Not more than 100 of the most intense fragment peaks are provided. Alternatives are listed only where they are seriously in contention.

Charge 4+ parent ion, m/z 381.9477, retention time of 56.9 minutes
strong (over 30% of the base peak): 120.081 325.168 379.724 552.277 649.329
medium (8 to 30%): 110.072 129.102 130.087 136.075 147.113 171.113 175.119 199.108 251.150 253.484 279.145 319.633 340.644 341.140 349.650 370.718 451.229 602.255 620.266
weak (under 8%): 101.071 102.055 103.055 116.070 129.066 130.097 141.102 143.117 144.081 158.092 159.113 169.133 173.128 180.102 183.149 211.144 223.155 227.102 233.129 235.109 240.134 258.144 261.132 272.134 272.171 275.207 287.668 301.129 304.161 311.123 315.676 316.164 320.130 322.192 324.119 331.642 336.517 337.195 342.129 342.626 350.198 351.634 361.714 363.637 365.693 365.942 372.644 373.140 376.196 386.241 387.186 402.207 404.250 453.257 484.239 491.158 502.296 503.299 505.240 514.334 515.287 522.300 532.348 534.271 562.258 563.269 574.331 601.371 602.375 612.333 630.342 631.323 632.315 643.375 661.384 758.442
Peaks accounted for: y1 147.113 | y2 275.207 | y3 404.250 | y4 532.348 | y5 661.384 | y6 758.442 | y6^2+ 379.724 | y6^3+ 253.484 | y7^2+ 453.257 | b2 279.145 | b3 376.196 | b4 505.240 | b5 620.266 | y1-H2O 129.102 | y1-NH3 130.087 | y3-H2O 386.241 | y4-H2O 514.334 | y5-H2O 643.375 | y5-H2O^2+ 322.192 | y6-H2O^2+ 370.718 | b2-H2O 261.132 | b5-H2O 602.255 | a2 251.150 | int(PED-H2O) 324.119 | int(PED) 342.129 | int(EKE) 387.186 | int(PEKE) 484.239 | int(PEKEK) 612.333 | Imm-E 102.055 | Imm-H 110.072 | Imm-F 120.081
Hits:
  (fo)-LHPEDFPEKEKK	85%
  another sequence or form	15%
Modifications: formylation on the N-terminus
Formula: C69H105N17O22
Calculated mass: 1523.7620 Da
Intensity explained: 40%
Bond coverage: 10 of 11
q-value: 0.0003
Protein: NADH dehydrogenase [ubiquinone] 1 subunit C2 (Ndufc2, Q9CQ54)
Order not shown by the fragments: L1-H2

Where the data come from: The sample under study is from Mus musculus. Conditions of this sample: genotype: wild type; material: heart; extract: integral membrane fraction (carbonate-extracted); time: adult. The proteins were cleaved with trypsin.